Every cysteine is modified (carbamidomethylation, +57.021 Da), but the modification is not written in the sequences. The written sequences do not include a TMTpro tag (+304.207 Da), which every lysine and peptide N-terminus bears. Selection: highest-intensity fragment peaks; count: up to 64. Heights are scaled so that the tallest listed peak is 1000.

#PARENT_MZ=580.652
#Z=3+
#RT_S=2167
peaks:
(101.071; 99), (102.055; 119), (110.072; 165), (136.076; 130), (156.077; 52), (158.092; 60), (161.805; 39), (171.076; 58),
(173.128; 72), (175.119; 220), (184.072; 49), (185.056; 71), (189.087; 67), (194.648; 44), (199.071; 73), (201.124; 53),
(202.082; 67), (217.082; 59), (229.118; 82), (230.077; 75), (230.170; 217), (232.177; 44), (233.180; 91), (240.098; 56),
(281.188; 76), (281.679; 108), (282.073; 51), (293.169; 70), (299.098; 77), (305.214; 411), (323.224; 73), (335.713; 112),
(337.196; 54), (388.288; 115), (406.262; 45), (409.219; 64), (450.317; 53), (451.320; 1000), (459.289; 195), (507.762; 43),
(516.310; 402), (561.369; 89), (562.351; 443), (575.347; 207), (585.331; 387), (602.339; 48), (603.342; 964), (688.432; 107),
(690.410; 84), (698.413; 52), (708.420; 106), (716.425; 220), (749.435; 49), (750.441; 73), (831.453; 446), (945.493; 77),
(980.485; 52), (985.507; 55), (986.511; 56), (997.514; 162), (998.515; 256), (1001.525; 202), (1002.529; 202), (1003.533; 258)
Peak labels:
  451.32 y1
  603.34 b4
  831.45 b6
  562.35 y2-NH3
  305.21 tag ion
  516.31 b3
  585.33 b4-H2O
  716.43 b5
  575.35 a4
  459.29 b2
  102.06 imm. E
  281.68 y2-NH3²⁺
  688.43 a5
  708.42 y3
  101.07 imm. Q
  561.37 y2-H2O
  690.41 y3-H2O
  229.12 int(LD)
  945.49 b7
  230.08 int(DN)
  199.07 int(SE-H2O)
  173.13 int(SL-CO)
  202.08 int(NS)
  189.09 int(SE-CO)
  217.08 int(SE)
  201.12 int(SL)
  698.41 b5-H2O
  184.07 int(NS-H2O)
Best hit: PGGSLDNSEQK
ID confidence: 99%
PTMs: only the fixed ones
Molecular formula: C61[13C]14H124N16[15N]4O26
Intensity explained: 64%
Backbone bonds with an ion: 8 of 10
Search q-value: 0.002
Protein: Mitochondrial import inner membrane translocase subunit Tim13 (TIMM13, Q9Y5L4)
Protein positions: 54-64
Observed mass: 1738.934 Da
Residues the ladder does not order: P1-G2, E9-Q10

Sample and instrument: The sample material stems from Homo sapiens. Recorded for this sample: strain: PC3; fraction: 7. Cleavage enzyme: trypsin. Acquisition details: instrument Q Exactive, fragmentation HCD.